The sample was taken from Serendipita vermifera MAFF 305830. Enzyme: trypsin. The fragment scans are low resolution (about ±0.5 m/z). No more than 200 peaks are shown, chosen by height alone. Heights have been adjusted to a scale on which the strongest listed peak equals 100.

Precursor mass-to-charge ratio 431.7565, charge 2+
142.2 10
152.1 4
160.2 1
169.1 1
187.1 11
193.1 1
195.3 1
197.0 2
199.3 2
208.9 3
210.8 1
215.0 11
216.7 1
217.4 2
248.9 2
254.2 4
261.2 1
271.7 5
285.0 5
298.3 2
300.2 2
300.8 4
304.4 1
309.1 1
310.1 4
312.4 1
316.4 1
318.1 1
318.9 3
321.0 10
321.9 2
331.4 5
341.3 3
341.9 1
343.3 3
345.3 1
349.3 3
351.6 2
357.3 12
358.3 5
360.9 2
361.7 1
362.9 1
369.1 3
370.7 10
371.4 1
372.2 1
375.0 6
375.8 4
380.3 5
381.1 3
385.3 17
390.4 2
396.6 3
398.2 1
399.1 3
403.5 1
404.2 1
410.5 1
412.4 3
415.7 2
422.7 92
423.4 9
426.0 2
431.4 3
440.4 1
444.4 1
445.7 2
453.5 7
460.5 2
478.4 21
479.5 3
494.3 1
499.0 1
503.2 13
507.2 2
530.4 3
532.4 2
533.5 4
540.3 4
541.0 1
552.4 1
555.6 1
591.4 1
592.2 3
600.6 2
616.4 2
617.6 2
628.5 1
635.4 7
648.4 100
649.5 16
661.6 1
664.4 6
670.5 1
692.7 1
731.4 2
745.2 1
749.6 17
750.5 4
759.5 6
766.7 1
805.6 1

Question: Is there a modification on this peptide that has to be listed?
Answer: The answer is no.

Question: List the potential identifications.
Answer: ITGLFSPK [95%]

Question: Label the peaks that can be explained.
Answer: a2 = 187.1; b2 = 215.0; b3-H2O = 254.2; y3 = 331.4; a4 = 357.3; b4 = 385.3; p-H2O^2 = 422.7; y4 = 478.4; y4 isotope = 479.5; y6 = 648.4; y6 isotope = 649.5; y7 = 749.6; y7 isotope = 750.5

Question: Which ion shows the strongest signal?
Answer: The ion y6 accounts for m/z 648.4: the last 6 residues (GLFSPK), charge 1+.

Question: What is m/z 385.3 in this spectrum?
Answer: The peak at m/z 385.3 is assigned to b4, which represents the first 4 residues (ITGL), charge 1+.